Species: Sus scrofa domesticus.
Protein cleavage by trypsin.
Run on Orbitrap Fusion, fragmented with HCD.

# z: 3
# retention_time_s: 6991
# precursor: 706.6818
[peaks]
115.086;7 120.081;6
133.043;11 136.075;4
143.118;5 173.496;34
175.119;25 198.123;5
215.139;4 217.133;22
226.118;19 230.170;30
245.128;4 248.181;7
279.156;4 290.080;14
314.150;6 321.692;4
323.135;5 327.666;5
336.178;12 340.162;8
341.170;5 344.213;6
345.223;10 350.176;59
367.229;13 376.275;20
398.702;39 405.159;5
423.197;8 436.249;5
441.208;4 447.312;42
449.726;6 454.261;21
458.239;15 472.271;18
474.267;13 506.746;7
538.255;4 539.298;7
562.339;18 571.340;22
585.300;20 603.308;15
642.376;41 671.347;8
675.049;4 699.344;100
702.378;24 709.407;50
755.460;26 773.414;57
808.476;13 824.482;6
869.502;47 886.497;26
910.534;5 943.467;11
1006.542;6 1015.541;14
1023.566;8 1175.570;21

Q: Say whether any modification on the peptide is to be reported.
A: Yes, list a TMT 6/10/11-plex tag on the N-terminus and carbamidomethylation on C7.

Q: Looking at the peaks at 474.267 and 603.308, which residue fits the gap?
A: A gap of 129.041 fits glutamate (E), residue mass 129.043.

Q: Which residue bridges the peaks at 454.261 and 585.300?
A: With a residue mass of 131.040, methionine (M) matches the gap of 131.039.

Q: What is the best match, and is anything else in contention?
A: [TMT6plex]-HSMNPFC[Carbamidomethyl]EIAVEEAVR
Est. probability: 99%

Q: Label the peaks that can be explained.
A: {"120.081": "imm(F)", "133.043": "imm(C(cam))", "175.119": "y1", "217.133": "int. PF-CO", "230.170": "cleaved tag", "245.128": "int. PF", "290.080": "int. C[Carbamidomethyl]E", "341.170": "b4-H2O(2+)", "345.223": "y3", "350.176": "b4(2+)", "367.229": "b1", "398.702": "b5(2+)", "405.159": "int. PFC[Carbamidomethyl]", "436.249": "b2-H2O", "454.261": "b2", "474.267": "y4", "585.300": "b3", "603.308": "y5", "671.347": "a4", "699.344": "b4", "702.378": "y6", "773.414": "y7", "886.497": "y8", "943.467": "b6", "1015.541": "y9", "1175.570": "y10"}
Another precursor seems to contribute: [TMT6plex]-NQVALNPQNTVFDAK[TMT6plex]/3 at m/z 706.40, with y1 376.275, y2 447.312, b2 472.271, y3 562.339, b3 571.340, b4 642.376, y4 709.407, b5 755.460, y5 808.476, b6 869.502, y7 1023.566